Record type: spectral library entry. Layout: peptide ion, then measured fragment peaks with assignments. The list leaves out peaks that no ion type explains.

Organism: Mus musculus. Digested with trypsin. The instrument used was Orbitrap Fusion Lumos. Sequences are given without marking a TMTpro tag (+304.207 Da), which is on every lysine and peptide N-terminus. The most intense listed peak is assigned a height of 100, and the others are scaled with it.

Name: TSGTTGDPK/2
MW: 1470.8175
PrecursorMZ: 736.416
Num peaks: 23
305.213 9 tag ion
378.266 2 a1+
406.261 9 b1+
451.319 7 y1+
465.298 1 a2+
475.282 1 b2-H2O+
493.293 4 b2+
530.360 1 y2-H2O+
548.372 100 y2+
550.314 3 b3+
623.368 2 a4+
651.362 5 b4+
663.398 2 y3+
720.419 3 y4+
734.400 1 b5-H2O+
752.410 4 b5+
809.432 3 b6+
821.468 2 y5+
906.446 5 b7-H2O+
922.516 1 y6+
924.458 63 b7+
979.536 2 y7+
1066.568 3 y8+
Probability correct: 0.99